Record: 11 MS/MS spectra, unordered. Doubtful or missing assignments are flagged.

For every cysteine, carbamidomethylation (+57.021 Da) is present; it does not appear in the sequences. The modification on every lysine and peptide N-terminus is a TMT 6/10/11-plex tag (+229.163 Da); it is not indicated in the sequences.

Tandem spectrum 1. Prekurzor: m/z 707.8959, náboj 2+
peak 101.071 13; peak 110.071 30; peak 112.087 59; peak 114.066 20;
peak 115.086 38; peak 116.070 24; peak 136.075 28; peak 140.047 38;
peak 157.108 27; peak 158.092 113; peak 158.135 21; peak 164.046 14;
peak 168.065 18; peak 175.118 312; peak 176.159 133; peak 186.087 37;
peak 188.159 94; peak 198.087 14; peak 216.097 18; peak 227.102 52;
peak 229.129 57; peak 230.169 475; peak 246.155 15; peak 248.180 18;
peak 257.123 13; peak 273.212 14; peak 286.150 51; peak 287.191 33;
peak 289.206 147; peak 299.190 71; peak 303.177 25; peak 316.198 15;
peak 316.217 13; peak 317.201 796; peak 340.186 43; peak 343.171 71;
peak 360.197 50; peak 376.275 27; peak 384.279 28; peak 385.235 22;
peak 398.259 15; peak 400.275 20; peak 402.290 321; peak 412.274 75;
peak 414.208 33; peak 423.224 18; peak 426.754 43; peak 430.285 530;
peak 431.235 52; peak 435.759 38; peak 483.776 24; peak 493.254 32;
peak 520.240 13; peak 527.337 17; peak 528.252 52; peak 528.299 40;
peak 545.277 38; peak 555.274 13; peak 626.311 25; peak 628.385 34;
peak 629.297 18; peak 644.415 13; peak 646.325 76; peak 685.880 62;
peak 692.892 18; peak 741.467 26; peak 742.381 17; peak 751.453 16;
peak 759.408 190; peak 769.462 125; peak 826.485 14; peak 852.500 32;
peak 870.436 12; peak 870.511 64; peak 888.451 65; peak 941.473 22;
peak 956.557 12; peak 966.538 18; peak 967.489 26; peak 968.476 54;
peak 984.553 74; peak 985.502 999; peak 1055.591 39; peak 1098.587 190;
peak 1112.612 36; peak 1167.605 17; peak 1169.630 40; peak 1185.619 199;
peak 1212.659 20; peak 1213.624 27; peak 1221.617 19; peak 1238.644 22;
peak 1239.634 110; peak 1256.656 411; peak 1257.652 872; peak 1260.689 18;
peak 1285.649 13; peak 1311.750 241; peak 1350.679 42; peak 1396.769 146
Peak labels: nothing assigned
Ranking: not identified
Measured neutral mass: 1413.777 Da

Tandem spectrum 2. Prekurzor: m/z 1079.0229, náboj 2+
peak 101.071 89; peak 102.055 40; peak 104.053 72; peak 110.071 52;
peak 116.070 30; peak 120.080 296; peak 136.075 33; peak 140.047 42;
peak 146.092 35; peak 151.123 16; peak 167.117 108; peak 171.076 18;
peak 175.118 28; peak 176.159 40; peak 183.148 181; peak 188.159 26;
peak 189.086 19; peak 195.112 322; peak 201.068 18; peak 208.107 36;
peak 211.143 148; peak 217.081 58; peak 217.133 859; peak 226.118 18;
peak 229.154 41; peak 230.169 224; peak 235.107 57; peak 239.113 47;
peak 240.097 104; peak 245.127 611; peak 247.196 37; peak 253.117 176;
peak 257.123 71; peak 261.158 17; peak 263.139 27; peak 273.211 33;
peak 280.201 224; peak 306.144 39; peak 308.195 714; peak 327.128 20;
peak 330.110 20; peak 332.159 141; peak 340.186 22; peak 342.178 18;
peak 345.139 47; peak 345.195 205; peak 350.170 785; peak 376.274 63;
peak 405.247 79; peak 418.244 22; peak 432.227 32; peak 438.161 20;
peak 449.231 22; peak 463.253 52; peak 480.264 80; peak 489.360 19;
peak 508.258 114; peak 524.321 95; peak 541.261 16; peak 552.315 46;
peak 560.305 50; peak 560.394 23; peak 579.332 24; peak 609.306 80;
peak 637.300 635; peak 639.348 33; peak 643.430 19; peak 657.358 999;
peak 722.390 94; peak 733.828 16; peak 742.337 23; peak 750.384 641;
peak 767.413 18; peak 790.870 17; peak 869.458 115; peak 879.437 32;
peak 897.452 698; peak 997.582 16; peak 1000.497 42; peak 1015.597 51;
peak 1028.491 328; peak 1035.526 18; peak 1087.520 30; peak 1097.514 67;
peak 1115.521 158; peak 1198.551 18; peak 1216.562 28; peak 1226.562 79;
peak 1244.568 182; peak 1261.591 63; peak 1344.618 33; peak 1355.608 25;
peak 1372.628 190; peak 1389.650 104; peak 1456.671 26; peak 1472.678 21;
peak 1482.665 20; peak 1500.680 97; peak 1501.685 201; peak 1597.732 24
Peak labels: 657.358 [y6] | 217.133 [int PF-CO] | 350.170 [y3] | 308.195 [int PPL] | 897.452 [b5] | 750.384 [b4] | 637.300 [b3] | 245.127 [int PF] | 1028.491 [b6] | 195.112 [int PP] | 120.080 [Imm-F] | 230.169 [intact tag] | 345.195 [b1] | 1372.628 [b9] | 1244.568 [b8] | 183.148 [int PL-CO] | 253.117 [y2] | 1115.521 [b7] | 211.143 [int PL] | 332.159 [y3-H2O] | 869.458 [a5] | 508.258 [b2] | 167.117 [int PP-CO] | 1389.650 [y12-H2O] | 1500.680 [b10] | 722.390 [a4] | 101.071 [Imm-Q] | 609.306 [a3] | 480.264 [a2] | 1226.562 [b8-H2O] | 405.247 [int PPLP] | 104.053 [Imm-M] | 257.123 [int QQ] | 1097.514 [b7-H2O] | 217.081 [int SE] | 235.107 [y2-H2O] | 463.253 [y4] | 560.305 [y5] | 345.139 [int SEQ] | 552.315 [int PPLPF] | 1000.497 [a6] | 102.055 [Imm-E] | 136.075 [Imm-Y] | 639.348 [y6-H2O] | 879.437 [b5-H2O] | 1216.562 [a8] | 1355.608 [b9-NH3] | 1597.732 [b11] | 1472.678 [a10] | 1482.665 [b10-H2O] | 327.128 [int SEQ-H2O] | 189.086 [int SE-CO] | 226.118 [int QP] | 261.158 [int LF]
Ranking:
1. DYELFMSEQQPPLPFS (0.99)
Mass error: -1.2 ppm; Measured neutral mass: 2156.031 Da

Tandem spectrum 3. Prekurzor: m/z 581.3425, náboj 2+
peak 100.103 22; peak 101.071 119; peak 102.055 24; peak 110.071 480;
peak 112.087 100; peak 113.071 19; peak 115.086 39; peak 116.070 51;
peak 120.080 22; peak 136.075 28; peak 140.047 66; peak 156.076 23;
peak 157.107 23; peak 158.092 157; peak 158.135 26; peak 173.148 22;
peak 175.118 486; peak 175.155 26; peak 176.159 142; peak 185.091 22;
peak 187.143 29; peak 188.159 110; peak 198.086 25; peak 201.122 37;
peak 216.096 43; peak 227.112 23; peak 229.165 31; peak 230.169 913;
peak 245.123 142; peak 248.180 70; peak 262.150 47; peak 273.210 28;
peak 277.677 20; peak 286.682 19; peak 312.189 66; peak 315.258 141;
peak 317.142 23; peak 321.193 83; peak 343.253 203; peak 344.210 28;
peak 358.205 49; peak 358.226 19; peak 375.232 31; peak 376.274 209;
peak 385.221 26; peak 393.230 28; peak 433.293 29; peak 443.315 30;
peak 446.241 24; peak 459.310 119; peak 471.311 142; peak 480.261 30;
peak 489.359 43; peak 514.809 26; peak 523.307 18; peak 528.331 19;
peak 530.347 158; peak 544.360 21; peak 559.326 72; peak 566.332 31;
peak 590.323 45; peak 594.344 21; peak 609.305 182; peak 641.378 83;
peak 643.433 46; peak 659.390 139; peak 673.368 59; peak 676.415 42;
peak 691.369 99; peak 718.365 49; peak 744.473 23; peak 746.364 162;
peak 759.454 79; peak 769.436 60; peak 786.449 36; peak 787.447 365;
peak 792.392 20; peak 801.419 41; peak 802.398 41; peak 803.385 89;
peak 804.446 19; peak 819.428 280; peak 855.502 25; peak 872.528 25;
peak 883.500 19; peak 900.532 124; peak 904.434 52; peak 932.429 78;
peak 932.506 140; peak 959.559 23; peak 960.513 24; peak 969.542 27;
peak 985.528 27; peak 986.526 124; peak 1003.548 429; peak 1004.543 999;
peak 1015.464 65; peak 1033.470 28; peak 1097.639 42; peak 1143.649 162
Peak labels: 230.169 [intact tag] | 175.118 [y1] | 787.447 [b5] | 819.428 [y7] | 343.253 [b1] | 158.092 [y1-NH3] | 245.123 [y2-NH3] | 471.311 [b2] | 315.258 [a1] | 659.390 [b4] | 900.532 [b6] | 101.071 [Imm-Q] | 112.087 [Imm-R-NH3] | 691.369 [y6] | 641.378 [b4-H2O] | 759.454 [a5] | 769.436 [b5-H2O] | 358.205 [y3-NH3] | 262.150 [y2] | 590.323 [y5] | 801.419 [y7-H2O] | 802.398 [y7-NH3] | 375.232 [y3] | 443.315 [a2] | 317.142 [int QTS] | 157.107 [y1-H2O] | 544.360 [a3] | 883.500 [b6-NH3]
Ranking:
1. LQTSQLSR (0.95)
Mass error: -1.0 ppm; Measured neutral mass: 1160.670 Da

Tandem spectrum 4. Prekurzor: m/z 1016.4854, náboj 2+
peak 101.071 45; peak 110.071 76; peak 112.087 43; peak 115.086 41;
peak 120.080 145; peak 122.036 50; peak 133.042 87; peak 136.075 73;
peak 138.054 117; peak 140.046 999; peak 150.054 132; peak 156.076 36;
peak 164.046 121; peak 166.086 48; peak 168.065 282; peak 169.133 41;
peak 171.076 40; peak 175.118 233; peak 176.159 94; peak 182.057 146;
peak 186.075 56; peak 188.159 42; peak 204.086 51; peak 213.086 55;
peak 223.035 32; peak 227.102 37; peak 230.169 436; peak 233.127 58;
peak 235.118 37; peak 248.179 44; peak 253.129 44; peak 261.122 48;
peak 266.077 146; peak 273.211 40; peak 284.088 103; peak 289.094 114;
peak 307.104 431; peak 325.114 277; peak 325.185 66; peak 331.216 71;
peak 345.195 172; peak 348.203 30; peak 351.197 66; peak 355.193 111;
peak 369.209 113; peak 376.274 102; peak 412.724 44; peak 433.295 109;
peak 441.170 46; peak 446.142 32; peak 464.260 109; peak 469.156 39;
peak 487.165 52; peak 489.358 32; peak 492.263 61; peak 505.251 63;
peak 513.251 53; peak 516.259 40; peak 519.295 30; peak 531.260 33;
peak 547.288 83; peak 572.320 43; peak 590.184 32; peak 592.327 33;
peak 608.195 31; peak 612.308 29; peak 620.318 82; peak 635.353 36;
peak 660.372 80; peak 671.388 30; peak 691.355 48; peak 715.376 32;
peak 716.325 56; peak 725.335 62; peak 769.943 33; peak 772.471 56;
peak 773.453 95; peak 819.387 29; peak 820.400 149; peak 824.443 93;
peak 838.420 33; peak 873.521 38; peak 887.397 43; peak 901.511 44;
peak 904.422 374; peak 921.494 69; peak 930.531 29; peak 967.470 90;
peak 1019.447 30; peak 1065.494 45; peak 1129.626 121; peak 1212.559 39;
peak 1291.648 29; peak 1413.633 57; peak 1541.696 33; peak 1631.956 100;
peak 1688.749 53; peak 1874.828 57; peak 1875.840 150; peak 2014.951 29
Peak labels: nothing assigned
Ranking: none found
Measured neutral mass: 2030.956 Da

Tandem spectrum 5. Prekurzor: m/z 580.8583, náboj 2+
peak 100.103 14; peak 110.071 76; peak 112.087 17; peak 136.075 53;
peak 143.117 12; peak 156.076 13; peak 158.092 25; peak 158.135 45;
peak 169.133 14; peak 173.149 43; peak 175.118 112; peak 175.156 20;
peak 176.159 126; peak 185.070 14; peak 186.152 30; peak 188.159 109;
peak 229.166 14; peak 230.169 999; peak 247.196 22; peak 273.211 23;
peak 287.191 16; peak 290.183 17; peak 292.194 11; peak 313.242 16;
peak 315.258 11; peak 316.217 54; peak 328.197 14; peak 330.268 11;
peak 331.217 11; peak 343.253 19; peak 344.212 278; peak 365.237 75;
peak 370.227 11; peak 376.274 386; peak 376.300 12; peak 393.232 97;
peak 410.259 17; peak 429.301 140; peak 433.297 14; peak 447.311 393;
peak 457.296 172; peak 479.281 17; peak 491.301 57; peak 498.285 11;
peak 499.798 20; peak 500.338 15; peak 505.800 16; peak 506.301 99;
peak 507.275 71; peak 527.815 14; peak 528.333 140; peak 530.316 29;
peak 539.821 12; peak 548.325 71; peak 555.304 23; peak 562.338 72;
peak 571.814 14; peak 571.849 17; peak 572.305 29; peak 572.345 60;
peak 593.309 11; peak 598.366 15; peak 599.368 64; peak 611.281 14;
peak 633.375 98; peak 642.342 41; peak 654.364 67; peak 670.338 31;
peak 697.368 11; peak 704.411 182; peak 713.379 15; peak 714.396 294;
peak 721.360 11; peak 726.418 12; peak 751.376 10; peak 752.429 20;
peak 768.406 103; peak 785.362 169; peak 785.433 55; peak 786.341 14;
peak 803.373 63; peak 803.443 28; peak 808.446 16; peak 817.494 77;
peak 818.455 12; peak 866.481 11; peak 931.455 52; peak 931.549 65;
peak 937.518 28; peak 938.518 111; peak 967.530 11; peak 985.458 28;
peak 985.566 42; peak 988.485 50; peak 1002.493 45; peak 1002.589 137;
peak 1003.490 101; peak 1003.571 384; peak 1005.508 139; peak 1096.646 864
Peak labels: 230.169 [intact tag] | 447.311 [y2] | 376.274 [y1] | 714.396 [b5] | 344.212 [b1] | 704.411 [y5] | 457.296 [b2] | 528.333 [b3] | 429.301 [a2] | 768.406 [b6-NH3] | 633.375 [y4] | 817.494 [y6] | 562.338 [y3] | 599.368 [b4] | 572.345 [parent-NH3 2+] | 785.433 [b6] | 316.217 [a1] | 571.849 [parent-H2O 2+] | 500.338 [a3] | 697.368 [b5-NH3]
Ranking:
1. NIAADAK (0.90)
Mass error: +4.6 ppm; Measured neutral mass: 1159.702 Da

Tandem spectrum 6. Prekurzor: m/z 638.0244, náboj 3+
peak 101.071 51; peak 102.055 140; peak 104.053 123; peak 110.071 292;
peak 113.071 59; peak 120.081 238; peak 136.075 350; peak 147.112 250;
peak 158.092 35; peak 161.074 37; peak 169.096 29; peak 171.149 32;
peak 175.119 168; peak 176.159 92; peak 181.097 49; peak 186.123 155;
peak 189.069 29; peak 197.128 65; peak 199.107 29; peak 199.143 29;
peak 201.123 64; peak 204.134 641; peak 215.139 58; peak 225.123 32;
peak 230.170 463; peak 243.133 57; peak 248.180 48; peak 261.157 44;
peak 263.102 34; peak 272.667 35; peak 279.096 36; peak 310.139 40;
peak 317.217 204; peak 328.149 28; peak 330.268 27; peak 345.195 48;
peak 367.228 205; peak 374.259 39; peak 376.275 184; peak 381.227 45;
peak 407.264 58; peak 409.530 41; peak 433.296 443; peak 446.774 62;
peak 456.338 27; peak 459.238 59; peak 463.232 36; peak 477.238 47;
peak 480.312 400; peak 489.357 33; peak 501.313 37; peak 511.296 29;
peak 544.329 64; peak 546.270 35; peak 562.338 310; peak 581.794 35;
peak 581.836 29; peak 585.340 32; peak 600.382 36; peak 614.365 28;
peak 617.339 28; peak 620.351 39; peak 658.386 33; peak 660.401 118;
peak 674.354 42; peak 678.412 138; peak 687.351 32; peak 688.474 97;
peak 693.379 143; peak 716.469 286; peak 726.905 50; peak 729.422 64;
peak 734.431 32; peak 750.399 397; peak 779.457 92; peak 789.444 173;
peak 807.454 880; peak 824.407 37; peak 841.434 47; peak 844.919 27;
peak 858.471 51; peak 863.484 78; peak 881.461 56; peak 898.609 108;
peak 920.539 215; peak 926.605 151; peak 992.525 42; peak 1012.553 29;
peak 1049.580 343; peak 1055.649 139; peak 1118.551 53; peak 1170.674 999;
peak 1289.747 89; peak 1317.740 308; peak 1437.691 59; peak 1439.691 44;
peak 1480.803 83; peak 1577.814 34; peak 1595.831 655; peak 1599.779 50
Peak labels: 807.454 [b5] | 230.170 [intact tag] | 433.296 [y2] | 480.312 [b2] | 750.399 [y5] | 1049.580 [b7] | 562.338 [y3] | 110.071 [Imm-H] | 920.539 [b6] | 367.228 [b1] | 376.275 [y1] | 789.444 [b5-H2O] | 693.379 [y4] | 102.055 [Imm-E] | 678.412 [b4] | 104.053 [Imm-M] | 660.401 [b4-H2O] | 779.457 [a5] | 863.484 [y6] | 544.329 [y3-H2O] | 992.525 [y7] | 310.139 [int PTE-H2O] | 272.667 [y3-H2O 2+] | 581.836 [b8 2+] | 328.149 [int PTE]
Ranking:
1. HLPTEIEIGMEGK (0.99)
Mass error: -1.4 ppm; Measured neutral mass: 1911.051 Da

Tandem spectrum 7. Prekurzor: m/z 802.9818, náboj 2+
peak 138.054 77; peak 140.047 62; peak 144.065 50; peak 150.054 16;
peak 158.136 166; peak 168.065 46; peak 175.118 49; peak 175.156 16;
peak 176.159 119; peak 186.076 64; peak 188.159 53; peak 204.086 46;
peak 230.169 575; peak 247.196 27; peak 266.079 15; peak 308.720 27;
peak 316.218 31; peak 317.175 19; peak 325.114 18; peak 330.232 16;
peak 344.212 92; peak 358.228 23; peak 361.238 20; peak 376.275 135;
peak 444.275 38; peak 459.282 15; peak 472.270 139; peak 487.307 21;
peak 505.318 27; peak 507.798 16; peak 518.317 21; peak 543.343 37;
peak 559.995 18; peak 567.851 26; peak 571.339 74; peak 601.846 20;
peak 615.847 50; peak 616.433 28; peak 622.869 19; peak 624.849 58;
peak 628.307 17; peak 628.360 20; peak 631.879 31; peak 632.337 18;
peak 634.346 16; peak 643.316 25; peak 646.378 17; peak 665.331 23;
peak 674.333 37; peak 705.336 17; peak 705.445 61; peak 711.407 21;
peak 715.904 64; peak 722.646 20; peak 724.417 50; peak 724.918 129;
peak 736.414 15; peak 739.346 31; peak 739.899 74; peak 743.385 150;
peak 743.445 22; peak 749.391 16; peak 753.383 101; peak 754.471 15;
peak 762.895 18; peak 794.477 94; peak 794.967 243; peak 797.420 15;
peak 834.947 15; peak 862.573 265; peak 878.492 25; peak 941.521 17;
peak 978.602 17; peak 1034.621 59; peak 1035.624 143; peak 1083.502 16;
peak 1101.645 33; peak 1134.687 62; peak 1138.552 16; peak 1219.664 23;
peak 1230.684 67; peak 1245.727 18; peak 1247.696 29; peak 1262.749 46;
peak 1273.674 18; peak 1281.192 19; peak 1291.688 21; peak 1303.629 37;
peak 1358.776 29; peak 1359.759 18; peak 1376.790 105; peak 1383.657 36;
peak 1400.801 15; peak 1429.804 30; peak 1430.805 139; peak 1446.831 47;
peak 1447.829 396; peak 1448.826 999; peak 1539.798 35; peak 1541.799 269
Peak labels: 230.169 [intact tag] | 862.573 [y3] | 743.385 [b5] | 472.270 [b2] | 376.275 [y1] | 344.212 [b1] | 571.339 [b3] | 1034.621 [y5] | 444.275 [a2] | 543.343 [a3] | 316.218 [a1] | 505.318 [y2] | 487.307 [y2-H2O] | 628.360 [b4] | 622.869 [y7-NH3 2+]
Ranking:
1. NQVGDKEK (0.90)
Mass error: -0.7 ppm; Measured neutral mass: 1603.949 Da

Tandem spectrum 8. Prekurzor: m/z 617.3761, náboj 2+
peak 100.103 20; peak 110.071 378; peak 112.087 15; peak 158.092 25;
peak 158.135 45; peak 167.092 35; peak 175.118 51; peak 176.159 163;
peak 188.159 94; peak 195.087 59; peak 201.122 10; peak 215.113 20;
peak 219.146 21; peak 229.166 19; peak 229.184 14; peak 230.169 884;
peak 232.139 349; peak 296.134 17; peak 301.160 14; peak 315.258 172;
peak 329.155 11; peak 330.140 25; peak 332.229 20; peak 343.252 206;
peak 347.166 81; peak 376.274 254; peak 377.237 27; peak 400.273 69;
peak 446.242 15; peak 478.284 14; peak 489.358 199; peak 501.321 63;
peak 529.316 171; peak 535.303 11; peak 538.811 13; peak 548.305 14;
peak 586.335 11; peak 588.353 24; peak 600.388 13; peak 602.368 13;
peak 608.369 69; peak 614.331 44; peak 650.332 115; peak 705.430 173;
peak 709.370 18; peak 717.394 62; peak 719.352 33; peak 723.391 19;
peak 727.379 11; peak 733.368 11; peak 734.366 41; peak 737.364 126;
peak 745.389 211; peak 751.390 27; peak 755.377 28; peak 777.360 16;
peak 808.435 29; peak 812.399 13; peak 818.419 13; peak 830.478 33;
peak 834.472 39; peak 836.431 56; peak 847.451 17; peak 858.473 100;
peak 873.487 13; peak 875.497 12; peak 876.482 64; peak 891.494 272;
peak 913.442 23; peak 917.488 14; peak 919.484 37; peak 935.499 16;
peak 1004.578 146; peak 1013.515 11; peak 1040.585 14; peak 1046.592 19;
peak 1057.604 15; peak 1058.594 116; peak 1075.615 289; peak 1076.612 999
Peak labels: 230.169 [intact tag] | 891.494 [y6] | 376.274 [y1] | 745.389 [b5] | 343.252 [b1] | 489.358 [y2] | 705.430 [y4] | 315.258 [a1] | 529.316 [b3] | 858.473 [b6] | 608.369 [parent-H2O 2+] | 400.273 [b2] | 501.321 [a3] | 717.394 [a5] | 834.472 [y5] | 830.478 [a6] | 873.487 [y6-H2O] | 727.379 [b5-H2O]
Ranking:
1. IGEDTIK (0.35)
Measured neutral mass: 1232.738 Da

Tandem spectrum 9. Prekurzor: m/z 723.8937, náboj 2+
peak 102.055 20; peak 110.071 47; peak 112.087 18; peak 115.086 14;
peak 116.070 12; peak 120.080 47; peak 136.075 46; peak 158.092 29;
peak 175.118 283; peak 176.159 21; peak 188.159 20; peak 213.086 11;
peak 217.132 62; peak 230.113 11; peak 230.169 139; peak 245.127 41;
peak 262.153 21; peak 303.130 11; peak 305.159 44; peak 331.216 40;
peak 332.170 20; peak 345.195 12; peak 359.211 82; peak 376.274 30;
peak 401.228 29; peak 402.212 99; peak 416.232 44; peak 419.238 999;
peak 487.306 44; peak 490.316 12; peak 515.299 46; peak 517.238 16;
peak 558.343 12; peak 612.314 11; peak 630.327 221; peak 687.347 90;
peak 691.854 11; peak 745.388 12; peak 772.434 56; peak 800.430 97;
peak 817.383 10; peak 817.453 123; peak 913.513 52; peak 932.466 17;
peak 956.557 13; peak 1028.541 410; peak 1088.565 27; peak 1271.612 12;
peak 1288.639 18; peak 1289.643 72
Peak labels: 419.238 [y3] | 1028.541 [b8] | 175.118 [y1] | 630.327 [b4] | 230.169 [intact tag] | 817.453 [y7] | 402.212 [y3-NH3] | 800.430 [b6] | 687.347 [b5] | 359.211 [b1] | 217.132 [int PF-CO] | 772.434 [a6] | 913.513 [b7] | 120.080 [Imm-F] | 515.299 [b3] | 305.159 [y2-NH3] | 416.232 [b2] | 487.306 [a3] | 245.127 [int PF] | 331.216 [a1] | 158.092 [y1-NH3] | 401.228 [y3-H2O] | 1088.565 [y10] | 102.055 [Imm-E] | 112.087 [Imm-R-NH3] | 517.238 [y4-NH3] | 612.314 [b4-H2O] | 213.086 [int DP]
Ranking:
1. EGVDGILDPFR (0.99)
Mass error: +0.8 ppm; Measured neutral mass: 1445.773 Da

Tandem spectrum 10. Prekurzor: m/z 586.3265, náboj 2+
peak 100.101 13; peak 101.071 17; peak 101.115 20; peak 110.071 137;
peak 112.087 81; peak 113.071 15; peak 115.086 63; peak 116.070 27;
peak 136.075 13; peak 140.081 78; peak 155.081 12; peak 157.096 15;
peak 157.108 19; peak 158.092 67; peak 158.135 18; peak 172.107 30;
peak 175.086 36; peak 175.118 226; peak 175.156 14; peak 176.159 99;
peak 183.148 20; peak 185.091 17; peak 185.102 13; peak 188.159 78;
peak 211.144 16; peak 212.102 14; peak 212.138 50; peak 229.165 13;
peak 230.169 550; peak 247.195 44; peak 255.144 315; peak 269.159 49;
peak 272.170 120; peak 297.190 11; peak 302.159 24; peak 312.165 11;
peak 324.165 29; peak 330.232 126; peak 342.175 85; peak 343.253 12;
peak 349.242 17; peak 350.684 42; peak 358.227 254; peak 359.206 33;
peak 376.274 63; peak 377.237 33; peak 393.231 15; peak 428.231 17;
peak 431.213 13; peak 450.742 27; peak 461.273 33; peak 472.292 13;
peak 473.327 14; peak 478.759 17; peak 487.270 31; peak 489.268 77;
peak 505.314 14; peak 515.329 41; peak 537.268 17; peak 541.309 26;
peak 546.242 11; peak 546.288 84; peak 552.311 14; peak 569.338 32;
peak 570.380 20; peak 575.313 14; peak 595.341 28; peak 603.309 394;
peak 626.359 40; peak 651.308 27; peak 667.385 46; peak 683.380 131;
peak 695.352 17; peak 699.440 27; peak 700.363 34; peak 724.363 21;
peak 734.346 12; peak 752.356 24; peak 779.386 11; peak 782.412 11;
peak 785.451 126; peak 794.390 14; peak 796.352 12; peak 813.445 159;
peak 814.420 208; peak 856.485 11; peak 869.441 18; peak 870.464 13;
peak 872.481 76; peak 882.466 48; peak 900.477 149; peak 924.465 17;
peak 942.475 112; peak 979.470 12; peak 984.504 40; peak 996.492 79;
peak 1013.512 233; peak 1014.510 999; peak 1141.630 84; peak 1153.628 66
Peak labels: 230.169 [intact tag] | 603.309 [b3] | 255.144 [y2-NH3] | 175.118 [y1] | 900.477 [b6] | 683.380 [y6] | 272.170 [y2] | 112.087 [Imm-R-NH3] | 489.268 [b2] | 872.481 [a6] | 158.092 [y1-NH3] | 882.466 [b6-H2O] | 700.363 [b4] | 461.273 [a2] | 569.338 [y5] | 157.108 [y1-H2O] | 552.311 [y5-NH3] | 575.313 [a3]
Ranking:
1. CVNPSLPR (0.35)
2. CVNPLSPR (0.20)
Measured neutral mass: 1170.638 Da

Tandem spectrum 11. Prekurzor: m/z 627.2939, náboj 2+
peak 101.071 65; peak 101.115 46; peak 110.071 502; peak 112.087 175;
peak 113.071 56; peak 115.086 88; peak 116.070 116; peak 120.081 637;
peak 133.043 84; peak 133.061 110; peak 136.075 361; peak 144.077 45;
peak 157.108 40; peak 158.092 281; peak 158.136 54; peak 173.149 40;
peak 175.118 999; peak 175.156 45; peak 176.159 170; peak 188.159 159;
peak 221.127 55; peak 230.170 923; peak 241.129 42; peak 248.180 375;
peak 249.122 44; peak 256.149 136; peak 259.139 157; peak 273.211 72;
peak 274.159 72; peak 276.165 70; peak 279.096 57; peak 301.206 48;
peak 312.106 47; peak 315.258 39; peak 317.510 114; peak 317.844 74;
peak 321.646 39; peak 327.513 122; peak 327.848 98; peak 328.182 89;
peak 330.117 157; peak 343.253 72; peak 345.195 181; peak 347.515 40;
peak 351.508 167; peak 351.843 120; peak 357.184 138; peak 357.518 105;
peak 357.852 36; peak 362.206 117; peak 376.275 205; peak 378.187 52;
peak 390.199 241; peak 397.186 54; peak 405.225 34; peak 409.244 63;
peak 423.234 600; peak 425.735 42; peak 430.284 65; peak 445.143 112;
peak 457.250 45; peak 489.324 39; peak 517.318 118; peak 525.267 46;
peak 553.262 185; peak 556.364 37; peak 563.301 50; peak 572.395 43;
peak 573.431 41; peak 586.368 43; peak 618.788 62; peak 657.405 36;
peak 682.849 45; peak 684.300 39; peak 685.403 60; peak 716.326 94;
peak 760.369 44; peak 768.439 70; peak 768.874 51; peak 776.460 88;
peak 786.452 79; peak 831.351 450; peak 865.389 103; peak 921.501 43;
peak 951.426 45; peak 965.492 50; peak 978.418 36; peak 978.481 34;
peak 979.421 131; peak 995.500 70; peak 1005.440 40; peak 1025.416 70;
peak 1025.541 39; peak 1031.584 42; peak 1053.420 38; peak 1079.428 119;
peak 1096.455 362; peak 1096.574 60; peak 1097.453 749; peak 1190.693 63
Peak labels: 175.118 [y1] | 230.170 [intact tag] | 120.081 [Imm-F] | 423.234 [y3] | 831.351 [b4] | 136.075 [Imm-Y] | 158.092 [y1-NH3] | 390.199 [b1] | 553.262 [b2] | 112.087 [Imm-R-NH3] | 259.139 [y2-NH3] | 362.206 [a1] | 716.326 [b3] | 133.043 [Imm-C(cam)] | 276.165 [y2] | 525.267 [a2] | 157.108 [y1-H2O] | 684.300 [y5-NH3] | 978.418 [b5] | 405.225 [y3-H2O]
Ranking:
1. CYYDFTR (0.85)
Mass error: -1.4 ppm; Measured neutral mass: 1252.573 Da

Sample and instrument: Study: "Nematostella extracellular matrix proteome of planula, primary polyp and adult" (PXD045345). Sample species: Nematostella vectensis. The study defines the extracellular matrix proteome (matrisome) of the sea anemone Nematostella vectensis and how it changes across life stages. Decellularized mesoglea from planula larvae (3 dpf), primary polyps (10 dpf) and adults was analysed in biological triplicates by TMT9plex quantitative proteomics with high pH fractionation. Cleaved with trypsin. Tandem mass spectra were obtained on Q Exactive.